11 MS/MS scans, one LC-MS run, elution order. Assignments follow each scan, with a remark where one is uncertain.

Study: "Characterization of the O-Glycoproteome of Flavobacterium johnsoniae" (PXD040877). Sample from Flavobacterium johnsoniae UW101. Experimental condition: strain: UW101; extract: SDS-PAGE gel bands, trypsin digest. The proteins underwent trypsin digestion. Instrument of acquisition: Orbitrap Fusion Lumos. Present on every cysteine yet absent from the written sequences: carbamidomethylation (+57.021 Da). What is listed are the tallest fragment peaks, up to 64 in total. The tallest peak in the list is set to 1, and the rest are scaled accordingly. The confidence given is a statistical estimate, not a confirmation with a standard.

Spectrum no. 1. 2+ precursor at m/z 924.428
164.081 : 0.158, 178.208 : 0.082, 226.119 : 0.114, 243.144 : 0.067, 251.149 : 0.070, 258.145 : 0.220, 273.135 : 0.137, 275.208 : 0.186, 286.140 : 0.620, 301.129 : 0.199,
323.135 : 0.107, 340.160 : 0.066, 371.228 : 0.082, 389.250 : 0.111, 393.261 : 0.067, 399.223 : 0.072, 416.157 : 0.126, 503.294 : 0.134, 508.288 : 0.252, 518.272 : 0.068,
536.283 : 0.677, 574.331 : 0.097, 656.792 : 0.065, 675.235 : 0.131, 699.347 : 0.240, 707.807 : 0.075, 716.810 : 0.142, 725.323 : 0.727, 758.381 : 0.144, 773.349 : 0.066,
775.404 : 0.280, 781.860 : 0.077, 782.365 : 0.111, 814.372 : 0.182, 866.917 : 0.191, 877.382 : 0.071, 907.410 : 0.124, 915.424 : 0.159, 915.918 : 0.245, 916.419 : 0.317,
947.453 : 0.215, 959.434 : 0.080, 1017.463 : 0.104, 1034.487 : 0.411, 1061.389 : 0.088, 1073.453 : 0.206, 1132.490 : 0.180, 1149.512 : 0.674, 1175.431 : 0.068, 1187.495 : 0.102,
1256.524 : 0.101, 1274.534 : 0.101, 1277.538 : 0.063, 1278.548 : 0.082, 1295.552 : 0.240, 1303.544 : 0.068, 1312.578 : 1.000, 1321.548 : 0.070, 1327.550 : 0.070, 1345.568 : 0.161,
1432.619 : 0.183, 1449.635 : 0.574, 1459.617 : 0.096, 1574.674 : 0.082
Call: N(deam)GLIHYDSGDNSANNKK
How sure: secure, 99%
Modified residues: deamidation on N1; Monoisotopic mass: 1846.8446 Da; Matched intensity: 87%; Cleavages seen: 13 of 16; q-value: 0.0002; Measured neutral mass: 1846.841 Da; Residues whose order the peaks leave open: G2-L3, G9-D10
Ion assignments: 1312.578 is y12+ | 725.323 is y13++ | 536.283 is b5+ | 1149.512 is y11+ | 286.140 is b3+ | 1449.635 is y13+ | 1034.487 is y10+ | 916.419 is parent-NH3++ isotope | 775.404 is y7+ | 508.288 is a5+ | 915.918 is parent-NH3++ | 1295.552 is y12-NH3+ | 699.347 is b6+ | 258.145 is a3+ | 947.453 is y9+ | 1073.453 is b10+ | 301.129 is internal HY | 866.917 is y16++ | 275.208 is y2+ | 1432.619 is y13-NH3+ | 814.372 is b7+ | 1132.490 is y11-NH3+ | 1345.568 is b13+ | 915.424 is parent-H2O++ | 758.381 is y7-NH3+ | 716.810 is y13-NH3++ | 273.135 is internal HY-CO | 503.294 is y4+ | 416.157 is internal HYD | 389.250 is y3+ | 782.365 is y14++ isotope | 1017.463 is y10-NH3+ | 1187.495 is b11+ | 1256.524 is b12-H2O+ | 1274.534 is b12+ | 574.331 is y5+ | 1459.617 is b14+ | 371.228 is a4+ | 781.860 is y14++ | 399.223 is b4+ | 251.149 is internal IH | 1327.550 is b13-H2O+ | 518.272 is b5-H2O+ | 243.144 is internal NK | 773.349 is y14-NH3++ | 656.792 is y12++

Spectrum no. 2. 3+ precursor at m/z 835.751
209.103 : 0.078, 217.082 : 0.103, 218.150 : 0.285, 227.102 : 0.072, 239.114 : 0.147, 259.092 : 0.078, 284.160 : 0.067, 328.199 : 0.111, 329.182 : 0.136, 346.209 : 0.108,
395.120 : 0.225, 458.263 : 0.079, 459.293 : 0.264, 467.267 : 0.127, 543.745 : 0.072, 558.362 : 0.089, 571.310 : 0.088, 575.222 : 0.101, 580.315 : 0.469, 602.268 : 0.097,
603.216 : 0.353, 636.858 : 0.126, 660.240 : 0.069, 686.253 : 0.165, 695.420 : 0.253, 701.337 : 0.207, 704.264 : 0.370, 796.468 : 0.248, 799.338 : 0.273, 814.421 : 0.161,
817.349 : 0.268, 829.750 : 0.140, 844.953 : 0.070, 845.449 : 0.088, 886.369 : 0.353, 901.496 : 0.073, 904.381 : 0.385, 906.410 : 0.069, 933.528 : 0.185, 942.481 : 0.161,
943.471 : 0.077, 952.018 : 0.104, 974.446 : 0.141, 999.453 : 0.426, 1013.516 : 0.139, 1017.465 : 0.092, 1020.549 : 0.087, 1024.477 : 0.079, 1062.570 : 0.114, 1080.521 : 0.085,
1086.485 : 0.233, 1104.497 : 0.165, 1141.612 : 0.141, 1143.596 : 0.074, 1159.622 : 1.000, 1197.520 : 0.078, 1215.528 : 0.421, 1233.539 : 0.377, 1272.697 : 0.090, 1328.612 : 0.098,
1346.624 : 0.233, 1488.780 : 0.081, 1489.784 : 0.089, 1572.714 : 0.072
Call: GGEEAHTLSISELPEHTHVLQAK plus a sodium ion in place of a proton (+21.982 Da), site not determined
How sure: probable, 90%
Measured neutral mass: 2504.231 Da
Ion assignments: 1159.622 is y10+ | 580.315 is y10++ | 999.453 is b10-H2O+ | 1215.528 is b12-H2O+ | 904.381 is b9+ | 1233.539 is b12+ | 704.264 is b7+ | 886.369 is b9-H2O+ | 603.216 is b6+ | 218.150 is y2+ | 799.338 is b8-H2O+ | 817.349 is b8+ | 459.293 is y4+ | 695.420 is y6+ | 796.468 is y7+ | 1086.485 is b11-H2O+ | 1346.624 is b13+ | 395.120 is b4+ | 701.337 is internal PEHTHV | 933.528 is y8+ | 1104.497 is b11+ | 686.253 is b7-H2O+ | 239.114 is internal HT | 974.446 is b18++ | 1141.612 is y10-H2O+ | 829.750 is parent-H2O+++ | 329.182 is y3-NH3+ | 467.267 is y8++ | 636.858 is y11++ | 1062.570 is y9+ | 328.199 is y3-H2O+ | 346.209 is y3+ | 952.018 is y17++ | 217.082 is internal SE | 575.222 is a6+ | 1328.612 is b13-H2O+ | 602.268 is internal PEHTH | 1017.465 is b10+ | 1272.697 is y11+ | 1489.784 is y13+ isotope | 558.362 is y5+ | 571.310 is y10-H2O++ | 845.449 is y15++ isotope | 1020.549 is y18++ | 1080.521 is b20++ | 1488.780 is y13+ | 458.263 is y8-H2O++ | 209.103 is internal AH | 901.496 is y16++ | 227.102 is internal PE | 1572.714 is b15+ | 543.745 is b11-H2O++ | 844.953 is y15++

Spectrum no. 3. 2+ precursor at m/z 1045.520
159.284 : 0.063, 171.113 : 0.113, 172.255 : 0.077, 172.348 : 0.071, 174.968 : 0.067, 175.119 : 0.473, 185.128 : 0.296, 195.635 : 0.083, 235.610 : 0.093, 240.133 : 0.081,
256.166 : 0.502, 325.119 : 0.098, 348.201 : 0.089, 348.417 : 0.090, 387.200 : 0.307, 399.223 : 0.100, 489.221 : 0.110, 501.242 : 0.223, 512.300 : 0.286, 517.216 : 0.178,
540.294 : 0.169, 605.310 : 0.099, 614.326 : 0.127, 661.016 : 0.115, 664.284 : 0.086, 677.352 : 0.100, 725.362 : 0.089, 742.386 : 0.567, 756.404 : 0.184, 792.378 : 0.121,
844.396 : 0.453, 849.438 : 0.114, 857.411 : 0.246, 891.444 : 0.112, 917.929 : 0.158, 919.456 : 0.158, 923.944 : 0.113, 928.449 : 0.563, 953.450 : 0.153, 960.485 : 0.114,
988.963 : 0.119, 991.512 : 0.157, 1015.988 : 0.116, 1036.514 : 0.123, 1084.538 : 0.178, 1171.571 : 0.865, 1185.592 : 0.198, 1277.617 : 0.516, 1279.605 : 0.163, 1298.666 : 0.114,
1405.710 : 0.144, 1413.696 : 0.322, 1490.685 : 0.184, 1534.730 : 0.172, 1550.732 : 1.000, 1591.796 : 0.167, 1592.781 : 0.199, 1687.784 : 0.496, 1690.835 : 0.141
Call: no peptide assigned
Measured neutral mass: 2089.025 Da

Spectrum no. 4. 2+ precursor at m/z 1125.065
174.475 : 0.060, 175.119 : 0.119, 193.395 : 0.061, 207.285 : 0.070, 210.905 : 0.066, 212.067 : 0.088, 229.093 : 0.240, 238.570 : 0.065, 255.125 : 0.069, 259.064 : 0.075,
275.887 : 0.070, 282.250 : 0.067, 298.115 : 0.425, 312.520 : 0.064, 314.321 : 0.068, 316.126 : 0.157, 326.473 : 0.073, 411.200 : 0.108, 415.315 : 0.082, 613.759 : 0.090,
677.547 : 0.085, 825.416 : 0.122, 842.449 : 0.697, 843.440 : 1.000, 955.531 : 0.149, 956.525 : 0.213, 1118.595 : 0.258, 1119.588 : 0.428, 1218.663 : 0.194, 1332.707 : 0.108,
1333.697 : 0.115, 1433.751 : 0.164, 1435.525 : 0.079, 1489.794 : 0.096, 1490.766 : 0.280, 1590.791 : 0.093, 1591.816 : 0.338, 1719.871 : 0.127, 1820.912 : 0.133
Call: NNSITQTGTNVYLPQN(deam)SQLR
How sure: uncertain, 50%
Other contenders: NNSITQTGTNVYLPQ(deam)NSQLR, outside chance, 25%; NNSITQTGTNVYLPQNSQ(deam)LR, outside chance, 20%
Measured neutral mass: 2248.115 Da
Ion assignments (first sequence): 843.440 is y7+ | 1119.588 is y9+ | 298.115 is b3-H2O+ | 1591.816 is y14+ | 1490.766 is y13+ | 229.093 is b2+ | 956.525 is y8+ | 1218.663 is y10+ | 1433.751 is y12+ | 316.126 is b3+ | 1820.912 is y16+ | 1719.871 is y15+ | 825.416 is y7-H2O+ | 175.119 is y1+ | 1332.707 is y11+ | 411.200 is b4-H2O+ | 212.067 is b2-NH3+

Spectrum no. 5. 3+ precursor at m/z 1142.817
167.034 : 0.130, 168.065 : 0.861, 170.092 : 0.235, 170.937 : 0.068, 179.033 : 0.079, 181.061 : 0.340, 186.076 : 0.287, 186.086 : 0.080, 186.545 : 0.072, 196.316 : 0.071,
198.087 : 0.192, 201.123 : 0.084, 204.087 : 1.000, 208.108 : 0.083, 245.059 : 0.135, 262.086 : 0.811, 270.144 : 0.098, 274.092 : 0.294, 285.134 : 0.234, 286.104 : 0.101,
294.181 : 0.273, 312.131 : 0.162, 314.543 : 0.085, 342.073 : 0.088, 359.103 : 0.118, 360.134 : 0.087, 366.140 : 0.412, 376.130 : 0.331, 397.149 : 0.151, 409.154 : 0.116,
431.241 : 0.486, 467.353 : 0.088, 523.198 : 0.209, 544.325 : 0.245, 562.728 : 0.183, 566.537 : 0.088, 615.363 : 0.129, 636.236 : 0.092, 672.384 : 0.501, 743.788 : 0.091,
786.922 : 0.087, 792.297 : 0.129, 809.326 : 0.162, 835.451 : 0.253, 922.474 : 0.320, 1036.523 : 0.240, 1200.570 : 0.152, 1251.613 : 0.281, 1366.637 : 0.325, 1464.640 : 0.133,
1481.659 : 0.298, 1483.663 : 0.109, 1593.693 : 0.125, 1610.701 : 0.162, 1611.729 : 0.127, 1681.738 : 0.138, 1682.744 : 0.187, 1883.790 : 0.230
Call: NM(ox)NFTNANNSSTVMSDAEDDNTNSYGALHFK with an M+1 precursor
How sure: secure, 98%
Modified residues: oxidation on M2; Monoisotopic mass: 3424.4208 Da; Matched intensity: 56%; Cleavages seen: 18 of 30; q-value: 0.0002; Measured neutral mass: 3425.429 Da (M+1 peak); Residues whose order the peaks leave open: N1-M2, T5-A7, N8-M14, S15-D16, N21-T22, F30-K31
Ion assignments: 262.086 is b2+ | 672.384 is y6+ | 431.241 is y3+ | 376.130 is b3+ | 1366.637 is y12+ | 922.474 is y8+ | 1481.659 is y13+ | 1251.613 is y11+ | 294.181 is y2+ | 835.451 is y7+ | 544.325 is y4+ | 1036.523 is y9+ | 285.134 is internal HF | 1883.790 is y17+ | 523.198 is b4+ | 198.087 is b2-CH4SO+ | 1682.744 is y15+ isotope | 809.326 is b7+ | 1610.701 is y14+ | 312.131 is b3-CH4SO+ | 1681.738 is y15+ | 245.059 is b2-NH3+ | 1464.640 is y13-NH3+ | 615.363 is y5+ | 792.297 is b7-NH3+ | 1593.693 is y14-NH3+ | 359.103 is b3-NH3+ | 409.154 is internal M(ox)NF | 201.123 is internal TV | 186.086 is internal NA

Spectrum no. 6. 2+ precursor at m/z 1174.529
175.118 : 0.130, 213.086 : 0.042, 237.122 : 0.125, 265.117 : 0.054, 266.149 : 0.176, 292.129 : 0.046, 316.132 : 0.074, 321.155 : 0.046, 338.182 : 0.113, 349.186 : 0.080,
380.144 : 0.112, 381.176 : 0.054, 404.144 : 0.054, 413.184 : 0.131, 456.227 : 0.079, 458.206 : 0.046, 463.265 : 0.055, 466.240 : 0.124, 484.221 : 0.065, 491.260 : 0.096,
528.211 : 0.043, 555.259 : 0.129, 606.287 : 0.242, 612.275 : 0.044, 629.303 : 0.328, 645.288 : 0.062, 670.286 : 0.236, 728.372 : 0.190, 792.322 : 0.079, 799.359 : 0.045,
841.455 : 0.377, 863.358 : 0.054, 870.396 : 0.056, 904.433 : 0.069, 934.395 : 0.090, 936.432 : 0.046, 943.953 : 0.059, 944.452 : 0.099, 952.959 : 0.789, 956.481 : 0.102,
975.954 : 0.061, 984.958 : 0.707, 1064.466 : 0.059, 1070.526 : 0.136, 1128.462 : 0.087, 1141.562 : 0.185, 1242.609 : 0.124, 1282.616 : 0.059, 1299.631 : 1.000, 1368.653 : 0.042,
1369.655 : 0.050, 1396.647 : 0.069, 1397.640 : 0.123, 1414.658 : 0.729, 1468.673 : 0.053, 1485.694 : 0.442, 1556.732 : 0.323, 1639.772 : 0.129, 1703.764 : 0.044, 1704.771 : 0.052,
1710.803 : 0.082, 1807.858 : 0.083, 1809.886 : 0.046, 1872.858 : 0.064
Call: TYDPPAM(ox)AAN(deam)GTANDIVYQYR
How sure: secure, 99%
Modified residues: oxidation on M7 and deamidation on N10; Monoisotopic mass: 2347.0427 Da; Matched intensity: 85%; Cleavages seen: 18 of 20; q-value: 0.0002; Measured neutral mass: 2347.043 Da; Residues whose order the peaks leave open: T1-Y2, P5-A6
Ion assignments: 1299.631 is y11+ | 952.959 is y18-CH4SO++ | 1414.658 is y12+ | 984.958 is y18++ | 1485.694 is y13+ | 841.455 is y6+ | 629.303 is y4+ | 1556.732 is y14+ | 728.372 is y5+ | 1141.562 is y9+ | 266.149 is internal PPA | 1070.526 is y8+ | 413.184 is internal PPAM(ox) | 175.118 is y1+ | 1639.772 is y15-CH4SO+ | 555.259 is internal PPAM(ox)AA | 237.122 is a2+ | 466.240 is y3+ | 1242.609 is y10+ | 1397.640 is y12-NH3+ | 338.182 is y2+ | 380.144 is b3+ | 956.481 is y7+ | 934.395 is b9+ | 1807.858 is y17-CH4SO+ | 1710.803 is y16-CH4SO+ | 792.322 is b7+ | 316.132 is internal PAM(ox) | 1396.647 is y12-H2O+ | 904.433 is y17-CH4SO++ | 484.221 is internal PPAM(ox)A | 645.288 is b6+ | 975.954 is y18-H2O++ | 870.396 is b9-CH4SO+ | 863.358 is b8+ | 381.176 is internal DPPA | 265.117 is b2+ | 1468.673 is y13-NH3+ | 1704.771 is y15+ isotope | 321.155 is y2-NH3+ | 936.432 is y17++ | 292.129 is internal YQ | 458.206 is internal PAM(ox)AA | 799.359 is b8-CH4SO+ | 1703.764 is y15+ | 612.275 is y4-NH3+ | 213.086 is internal DP

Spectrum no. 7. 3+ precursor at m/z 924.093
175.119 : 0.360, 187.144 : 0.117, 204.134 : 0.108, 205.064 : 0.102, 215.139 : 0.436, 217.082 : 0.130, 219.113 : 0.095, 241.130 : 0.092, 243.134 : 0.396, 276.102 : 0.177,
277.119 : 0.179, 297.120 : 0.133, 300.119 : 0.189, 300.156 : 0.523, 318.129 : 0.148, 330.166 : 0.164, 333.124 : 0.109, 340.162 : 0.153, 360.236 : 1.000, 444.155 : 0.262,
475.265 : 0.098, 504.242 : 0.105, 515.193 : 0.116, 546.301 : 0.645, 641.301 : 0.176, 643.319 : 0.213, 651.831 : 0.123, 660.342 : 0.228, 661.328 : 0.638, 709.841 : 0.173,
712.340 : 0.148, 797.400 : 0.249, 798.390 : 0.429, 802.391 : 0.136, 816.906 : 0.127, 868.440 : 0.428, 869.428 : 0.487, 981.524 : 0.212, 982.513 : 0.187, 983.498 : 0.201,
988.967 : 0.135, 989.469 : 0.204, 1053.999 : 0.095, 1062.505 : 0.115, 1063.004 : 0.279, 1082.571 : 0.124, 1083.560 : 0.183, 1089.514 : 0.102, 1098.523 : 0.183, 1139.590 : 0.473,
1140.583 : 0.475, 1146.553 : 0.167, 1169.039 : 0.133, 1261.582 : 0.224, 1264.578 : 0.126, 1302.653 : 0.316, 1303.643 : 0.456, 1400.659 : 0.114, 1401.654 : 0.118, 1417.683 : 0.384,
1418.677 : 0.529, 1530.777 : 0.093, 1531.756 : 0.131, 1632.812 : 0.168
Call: IEGAGM(ox)AFESETIDYGTIAHN(deam)ADGKR
How sure: secure, 98%
Modified residues: oxidation on M6 and deamidation on N21; Monoisotopic mass: 2769.2552 Da; Matched intensity: 66%; Cleavages seen: 19 of 25; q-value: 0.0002; Measured neutral mass: 2769.257 Da; Residues whose order the peaks leave open: I1-E2, A4-M6, E9-E11, G24-K25
Ion assignments: 360.236 is y3+ | 546.301 is y5+ | 661.328 is y6+ | 1418.677 is y13+ | 300.156 is b3+ | 869.428 is y8+ | 1140.583 is y11+ | 1303.643 is y12+ | 215.139 is a2+ | 798.390 is y7+ | 243.134 is b2+ | 175.119 is y1+ | 1063.004 is y19++ | 643.319 is y6-H2O+ | 989.469 is y18++ | 300.119 is internal SET-H2O | 982.513 is y9+ | 1098.523 is y20++ | 1083.560 is y10+ | 277.119 is internal FE | 276.102 is internal AGM(ox) | 709.841 is y13++ | 1632.812 is y15+ | 330.166 is internal TID | 318.129 is internal SET | 1531.756 is y14+ | 217.082 is internal ES | 816.906 is y15++ | 1264.578 is y24++ | 1401.654 is y13-NH3+ | 1400.659 is y13-H2O+ | 333.124 is internal GAGM(ox) | 1089.514 is y20-H2O++ | 205.064 is internal GM(ox) | 475.265 is y4+ | 219.113 is internal AF | 1053.999 is y19-H2O++

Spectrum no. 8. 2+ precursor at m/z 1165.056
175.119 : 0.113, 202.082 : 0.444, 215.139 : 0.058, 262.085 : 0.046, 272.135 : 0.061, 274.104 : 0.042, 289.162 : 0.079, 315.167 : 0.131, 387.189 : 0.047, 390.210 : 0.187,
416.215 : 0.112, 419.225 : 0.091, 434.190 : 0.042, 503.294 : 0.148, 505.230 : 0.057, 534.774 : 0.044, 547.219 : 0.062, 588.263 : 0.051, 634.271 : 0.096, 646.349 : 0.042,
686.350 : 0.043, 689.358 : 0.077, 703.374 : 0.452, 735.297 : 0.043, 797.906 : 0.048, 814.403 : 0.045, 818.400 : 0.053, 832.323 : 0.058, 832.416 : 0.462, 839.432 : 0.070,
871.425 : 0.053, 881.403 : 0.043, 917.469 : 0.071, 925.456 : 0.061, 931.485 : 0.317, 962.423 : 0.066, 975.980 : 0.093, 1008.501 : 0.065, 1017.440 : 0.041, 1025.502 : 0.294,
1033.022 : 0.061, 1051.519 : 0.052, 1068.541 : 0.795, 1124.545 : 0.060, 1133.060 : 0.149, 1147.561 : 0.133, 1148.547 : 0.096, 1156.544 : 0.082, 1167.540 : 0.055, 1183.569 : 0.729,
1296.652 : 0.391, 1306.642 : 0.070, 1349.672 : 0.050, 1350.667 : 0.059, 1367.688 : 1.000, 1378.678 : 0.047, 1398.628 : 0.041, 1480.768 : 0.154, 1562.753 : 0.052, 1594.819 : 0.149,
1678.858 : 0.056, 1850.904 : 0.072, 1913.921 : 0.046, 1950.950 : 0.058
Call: SNITGDM(ox)NIAIDHVEGE(me)LTNR
How sure: probable, 90%
Modified residues: oxidation on M7 and methylation on E17; Monoisotopic mass: 2328.1016 Da; Matched intensity: 78%; Cleavages seen: 18 of 20; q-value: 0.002; Measured neutral mass: 2328.097 Da; Residues whose order the peaks leave open: S1-N2, G5-D6
Ion assignments: 1367.688 is y12+ | 1068.541 is y9+ | 1183.569 is y10+ | 832.416 is y7+ | 703.374 is y6+ | 202.082 is b2+ | 1296.652 is y11+ | 931.485 is y8+ | 390.210 is y3+ | 1480.768 is y13+ | 1133.060 is parent-CH4SO++ | 1594.819 is y14+ | 503.294 is y4+ | 315.167 is b3+ | 175.119 is y1+ | 416.215 is b4+ | 1156.544 is parent-NH3++ | 289.162 is y2+ | 839.432 is y15-CH4SO++ | 962.423 is b9+ | 272.135 is y2-NH3+ | 1350.667 is y12-NH3+ | 1950.950 is y18-CH4SO+ | 215.139 is internal IT | 871.425 is y15++ | 1051.519 is y9-NH3+ | 1562.753 is b15-CH4SO+ | 588.263 is b6+ | 1349.672 is y12-H2O+ | 797.906 is y14++ | 387.189 is internal ITGD | 262.085 is internal M(ox)N | 814.403 is y7-H2O+ | 735.297 is b7+ | 686.350 is y6-NH3+ | 646.349 is y5+ | 274.104 is internal TGD | 1398.628 is b13+

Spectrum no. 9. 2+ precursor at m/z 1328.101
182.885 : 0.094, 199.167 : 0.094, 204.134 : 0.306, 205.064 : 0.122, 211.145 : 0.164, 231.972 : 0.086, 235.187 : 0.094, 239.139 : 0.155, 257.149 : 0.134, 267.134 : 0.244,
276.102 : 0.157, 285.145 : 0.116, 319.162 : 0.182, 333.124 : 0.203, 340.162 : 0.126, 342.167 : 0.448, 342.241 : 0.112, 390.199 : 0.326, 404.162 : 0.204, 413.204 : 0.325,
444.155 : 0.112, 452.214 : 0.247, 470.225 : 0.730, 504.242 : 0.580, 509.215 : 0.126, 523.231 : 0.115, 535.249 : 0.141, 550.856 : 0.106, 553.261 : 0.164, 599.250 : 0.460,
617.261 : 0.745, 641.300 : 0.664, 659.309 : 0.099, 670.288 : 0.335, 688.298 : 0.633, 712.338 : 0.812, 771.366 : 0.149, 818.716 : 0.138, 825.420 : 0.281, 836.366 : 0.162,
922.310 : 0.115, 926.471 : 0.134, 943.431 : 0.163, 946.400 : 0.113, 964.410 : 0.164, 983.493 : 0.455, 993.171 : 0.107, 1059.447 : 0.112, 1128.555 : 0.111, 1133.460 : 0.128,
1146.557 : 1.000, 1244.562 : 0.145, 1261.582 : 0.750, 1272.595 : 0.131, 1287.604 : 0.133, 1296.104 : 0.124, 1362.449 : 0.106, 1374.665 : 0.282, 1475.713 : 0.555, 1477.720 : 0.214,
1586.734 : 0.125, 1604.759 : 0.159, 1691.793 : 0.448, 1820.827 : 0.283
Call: (ac)-IEGAGM(ox)AFESETIDYGTIAHNADGK
How sure: probable, 90%
Modified residues: acetylation on the N-terminus and oxidation on M6; Monoisotopic mass: 2654.1806 Da; Matched intensity: 80%; Cleavages seen: 22 of 24; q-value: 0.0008; Measured neutral mass: 2654.187 Da; Residues whose order the peaks leave open: I1-E2, G24-K25
Ion assignments: 1146.557 is y11+ | 712.338 is y7+ | 1261.582 is y12+ | 617.261 is b6+ | 470.225 is b5+ | 641.300 is y6+ | 688.298 is b7+ | 504.242 is y5+ | 1475.713 is y14+ | 599.250 is b6-H2O+ | 983.493 is y10+ | 1691.793 is y16+ | 342.167 is b3+ | 670.288 is b7-H2O+ | 390.199 is y4+ | 413.204 is b4+ | 204.134 is y2+ | 1820.827 is y17+ | 1374.665 is y13+ | 825.420 is y8+ | 452.214 is b5-H2O+ | 267.134 is b2-H2O+ | 333.124 is internal GAGM(ox) | 319.162 is y3+ | 553.261 is b6-CH4SO+ | 964.410 is b9+ | 1604.759 is y15+ | 276.102 is internal AGM(ox) | 771.366 is b8-CH4SO+ | 1244.562 is y12-NH3+ | 926.471 is y9+ | 257.149 is a2+ | 1586.734 is y15-H2O+ | 1296.104 is parent-CH4SO++ | 205.064 is internal GM(ox) | 285.145 is b2+ | 946.400 is b9-H2O+ | 1128.555 is y11-H2O+

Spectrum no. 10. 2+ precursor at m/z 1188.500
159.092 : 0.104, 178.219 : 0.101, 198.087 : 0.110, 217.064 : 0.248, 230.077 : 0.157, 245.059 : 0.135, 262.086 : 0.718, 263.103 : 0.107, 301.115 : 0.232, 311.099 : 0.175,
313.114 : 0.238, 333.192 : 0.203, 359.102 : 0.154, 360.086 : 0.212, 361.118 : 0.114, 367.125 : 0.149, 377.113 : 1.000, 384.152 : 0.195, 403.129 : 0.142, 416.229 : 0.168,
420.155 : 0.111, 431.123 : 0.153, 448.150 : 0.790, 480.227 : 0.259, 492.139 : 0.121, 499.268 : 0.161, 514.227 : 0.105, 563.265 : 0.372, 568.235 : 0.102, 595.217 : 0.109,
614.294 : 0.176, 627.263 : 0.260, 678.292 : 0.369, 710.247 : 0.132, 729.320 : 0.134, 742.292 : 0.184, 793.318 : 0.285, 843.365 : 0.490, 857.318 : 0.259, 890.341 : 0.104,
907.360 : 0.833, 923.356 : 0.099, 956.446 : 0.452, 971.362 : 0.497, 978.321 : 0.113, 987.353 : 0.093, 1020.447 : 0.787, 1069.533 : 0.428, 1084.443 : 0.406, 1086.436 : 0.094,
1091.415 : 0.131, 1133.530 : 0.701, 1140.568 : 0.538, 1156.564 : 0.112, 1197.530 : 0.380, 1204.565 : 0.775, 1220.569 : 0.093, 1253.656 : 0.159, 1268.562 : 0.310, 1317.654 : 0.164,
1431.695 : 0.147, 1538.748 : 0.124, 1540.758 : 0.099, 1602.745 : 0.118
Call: M(ox)NDAFDGNNLALLNDDMM(diox)WK
How sure: uncertain, 45%
Other contenders: M(ox)NDAFDGNNLALLNDDM(diox)MWK, uncertain, 40%
Measured neutral mass: 2374.985 Da
Ion assignments (first sequence): 377.113 is b3+ | 448.150 is b4+ | 262.086 is b2+ | 971.362 is y7+ | 1084.443 is y8+ | 1197.530 is y9+ | 1268.562 is y10+ | 627.263 is y4+ | 857.318 is y6+ | 313.114 is b3-CH4SO+ | 301.115 is internal NDA | 360.086 is b3-NH3+ | 333.192 is y2+ | 384.152 is b4-CH4SO+ | 742.292 is y5+ | 359.102 is b3-H2O+ | 431.123 is b4-NH3+ | 245.059 is b2-NH3+ | 710.247 is b6+ | 1091.415 is b10-NH3+ | 978.321 is b9-NH3+ | 420.155 is a4+ | 198.087 is b2-CH4SO+ | 595.217 is b5+ | 159.092 is imm. W

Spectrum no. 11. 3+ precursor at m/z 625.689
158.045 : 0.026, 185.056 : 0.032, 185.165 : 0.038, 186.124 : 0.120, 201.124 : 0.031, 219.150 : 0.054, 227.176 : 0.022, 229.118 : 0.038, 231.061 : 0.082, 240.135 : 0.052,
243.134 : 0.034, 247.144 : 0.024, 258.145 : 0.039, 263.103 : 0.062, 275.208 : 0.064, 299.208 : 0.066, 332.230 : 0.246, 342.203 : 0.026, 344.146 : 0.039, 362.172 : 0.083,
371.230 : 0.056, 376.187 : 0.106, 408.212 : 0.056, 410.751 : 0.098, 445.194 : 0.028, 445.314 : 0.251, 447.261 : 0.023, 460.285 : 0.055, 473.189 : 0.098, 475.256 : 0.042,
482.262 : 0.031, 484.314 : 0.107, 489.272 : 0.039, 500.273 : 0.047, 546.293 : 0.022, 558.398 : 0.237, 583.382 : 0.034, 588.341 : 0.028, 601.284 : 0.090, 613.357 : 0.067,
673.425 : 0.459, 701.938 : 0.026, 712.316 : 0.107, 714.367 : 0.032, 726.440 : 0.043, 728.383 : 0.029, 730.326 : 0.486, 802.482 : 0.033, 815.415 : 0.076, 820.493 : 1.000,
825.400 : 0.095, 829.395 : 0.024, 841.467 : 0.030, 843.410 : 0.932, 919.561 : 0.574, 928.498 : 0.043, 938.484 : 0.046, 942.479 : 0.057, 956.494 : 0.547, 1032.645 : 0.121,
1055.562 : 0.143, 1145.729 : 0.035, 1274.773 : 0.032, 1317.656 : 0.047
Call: N(deam)DLEKEIIVFDILGKK
How sure: secure, 99%
Modified residues: deamidation on N1; Monoisotopic mass: 1874.0401 Da; Matched intensity: 93%; Cleavages seen: 13 of 15; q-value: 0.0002; Measured neutral mass: 1874.045 Da; Residues whose order the peaks leave open: N1-D2
Ion assignments: 820.493 is y7+ | 843.410 is b7+ | 919.561 is y8+ | 956.494 is b8+ | 730.326 is b6+ | 673.425 is y6+ | 445.314 is y4+ | 332.230 is y3+ | 558.398 is y5+ | 1055.562 is b9+ | 1032.645 is y9+ | 186.124 is internal GK | 484.314 is internal KEII | 712.316 is b6-H2O+ | 376.187 is internal FDI | 410.751 is y7++ | 473.189 is b4+ | 825.400 is b7-H2O+ | 601.284 is b5+ | 362.172 is internal VFD | 231.061 is b2+ | 815.415 is a7+ | 299.208 is internal LGK | 275.208 is y2+ | 263.103 is internal FD | 371.230 is internal LEK | 460.285 is y8++ | 219.150 is internal VF-CO | 240.135 is internal EK-H2O | 1317.656 is b11+ | 500.273 is internal LEKE | 938.484 is b8-H2O+ | 928.498 is a8+ | 475.256 is internal IVFD | 489.272 is internal FDIL | 344.146 is b3+ | 258.145 is internal EK | 229.118 is internal DL | 1145.729 is y10+ | 243.134 is internal LE | 802.482 is y7-H2O+ | 1274.773 is y11+ | 201.124 is internal DL-CO | 445.194 is a4+ | 701.938 is y12++ | 342.203 is internal DIL | 247.144 is internal VF | 227.176 is internal II